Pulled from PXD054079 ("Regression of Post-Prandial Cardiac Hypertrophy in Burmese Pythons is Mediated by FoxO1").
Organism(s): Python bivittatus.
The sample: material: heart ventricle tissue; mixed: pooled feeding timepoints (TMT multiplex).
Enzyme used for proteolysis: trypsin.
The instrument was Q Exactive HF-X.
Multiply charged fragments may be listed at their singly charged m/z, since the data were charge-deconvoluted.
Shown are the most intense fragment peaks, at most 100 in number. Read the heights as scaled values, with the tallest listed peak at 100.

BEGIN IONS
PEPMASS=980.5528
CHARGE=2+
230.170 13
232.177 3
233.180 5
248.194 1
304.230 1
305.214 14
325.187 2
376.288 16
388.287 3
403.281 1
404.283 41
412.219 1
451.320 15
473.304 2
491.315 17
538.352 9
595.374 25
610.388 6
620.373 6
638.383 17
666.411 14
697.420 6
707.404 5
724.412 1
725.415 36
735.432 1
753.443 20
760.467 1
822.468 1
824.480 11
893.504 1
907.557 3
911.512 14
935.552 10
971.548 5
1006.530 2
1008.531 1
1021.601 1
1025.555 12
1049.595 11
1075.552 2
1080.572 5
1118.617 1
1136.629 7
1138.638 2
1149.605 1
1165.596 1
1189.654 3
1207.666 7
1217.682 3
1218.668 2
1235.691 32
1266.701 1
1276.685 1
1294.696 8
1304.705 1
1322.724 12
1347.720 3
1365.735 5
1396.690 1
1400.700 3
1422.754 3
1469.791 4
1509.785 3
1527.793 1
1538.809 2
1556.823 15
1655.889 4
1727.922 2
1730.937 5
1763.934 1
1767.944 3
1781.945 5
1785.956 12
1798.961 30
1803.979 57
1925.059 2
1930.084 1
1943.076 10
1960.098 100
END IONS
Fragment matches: 305.214 (tag ion) | 325.187 (PLN internal) | 376.288 (a1) | 404.283 (b1) | 412.219 (SPLN internal) | 451.320 (y1) | 473.304 (b2-H2O) | 491.315 (b2) | 538.352 (y2) | 595.374 (y3) | 610.388 (a3) | 620.373 (b3-H2O) | 638.383 (b3) | 666.411 (y4) | 697.420 (a4) | 707.404 (b4-H2O) | 725.415 (b4) | 735.432 (y5-H2O) | 753.443 (y5) | 822.468 (b5) | 824.480 (y6) | 893.504 (y7-H2O) | 907.557 (a6) | 911.512 (y7) | 935.552 (b6) | 971.548 (parent-H2O++) | 1008.531 (y8-NH3) | 1021.601 (a7) | 1025.555 (y8) | 1049.595 (b7) | 1118.617 (b8-H2O) | 1136.629 (b8) | 1138.638 (y9) | 1189.654 (b9-H2O) | 1207.666 (b9) | 1217.682 (y10-H2O) | 1218.668 (y10-NH3) | 1235.691 (y10) | 1266.701 (a10) | 1276.685 (b10-H2O) | 1294.696 (b10) | 1304.705 (y11-H2O) | 1322.724 (y11) | 1347.720 (b11-H2O) | 1365.735 (b11) | 1422.754 (b12) | 1469.791 (y12) | 1509.785 (b13) | 1538.809 (y13-H2O) | 1556.823 (y13) | 1960.098 (parent)
Peptide: (tmtpro)-VSFSPLNSASAGSK(tmtpro)
Confidence in the match: near certain, 99%
Chemical formula: C74[13C]14H144N18[15N]4O27; Calculated monoisotopic mass: 1959.0922 Da; Precursor error: -0.6 ppm; Matched intensity: 75%; Order not fixed by the main ion series: none